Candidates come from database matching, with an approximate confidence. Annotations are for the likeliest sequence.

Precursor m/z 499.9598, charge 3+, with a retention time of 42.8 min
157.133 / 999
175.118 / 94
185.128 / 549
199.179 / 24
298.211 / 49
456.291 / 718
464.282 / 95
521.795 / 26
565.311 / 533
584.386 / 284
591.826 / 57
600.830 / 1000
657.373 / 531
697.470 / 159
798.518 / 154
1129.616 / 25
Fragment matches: a2 at 157.133, y1 at 175.118, b2 at 185.128, b3 at 298.211, y8++ at 464.282, b10++ at 521.795, y10++ at 565.311, y5 at 584.386, y11-H2O++ at 591.826, y11++ at 600.830, y12++ at 657.373, y6 at 697.470, y7 at 798.518, y10 at 1129.616
Sequences that fit:
* ALIASDETLKPALR: confident
Modified residues: none
Elemental formula: C66H116N18O21
Monoisotopic mass: 1496.8562 Da
Error: +0.9 ppm
Cleavages seen: 9 of 13

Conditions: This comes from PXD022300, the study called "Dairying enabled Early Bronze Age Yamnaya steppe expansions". Conditions of this sample: organism: Homo sapiens; material: dental calculus (ancient). enzyme=trypsin. Spectrometer: Q Exactive HF.